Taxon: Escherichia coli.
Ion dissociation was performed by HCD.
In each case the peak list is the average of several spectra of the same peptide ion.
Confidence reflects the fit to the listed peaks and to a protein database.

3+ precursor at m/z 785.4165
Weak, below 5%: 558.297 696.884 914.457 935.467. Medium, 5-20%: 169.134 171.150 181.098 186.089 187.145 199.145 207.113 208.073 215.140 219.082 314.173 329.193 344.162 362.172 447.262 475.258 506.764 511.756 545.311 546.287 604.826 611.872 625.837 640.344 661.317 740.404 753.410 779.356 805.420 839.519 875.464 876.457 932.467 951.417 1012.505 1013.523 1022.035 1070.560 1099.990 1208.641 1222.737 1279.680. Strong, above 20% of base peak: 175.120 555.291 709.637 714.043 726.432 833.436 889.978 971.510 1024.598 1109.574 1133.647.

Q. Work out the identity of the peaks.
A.
m/z 175.12: y1
m/z 506.76: y9^2
m/z 1109.57: y10
m/z 555.29: y10^2
m/z 1208.64: y11
m/z 604.83: y11^2
m/z 1279.68: y12
m/z 640.34: y12^2
m/z 696.88: y13^2
m/z 833.44: y16^2
m/z 889.98: y17^2
m/z 971.51: y18^2
m/z 1022.04: y19^2
m/z 1070.56: y20^2
m/z 714.04: y20^3
m/z 215.14: b2
m/z 740.40: b14^2
m/z 546.29: y10-H2O^2
m/z 1013.52: y19-NH3^2
m/z 558.30: b5-H2O
m/z 187.15: a2
m/z 344.16: int. PTY-H2O
m/z 362.17: int. PTY
m/z 475.26: int. PTYL
m/z 661.32: int. PTYLGE

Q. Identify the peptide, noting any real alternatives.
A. LTPTYLGESIAVPHGTVEAKDR
Conf.: 99%
Close rivals: -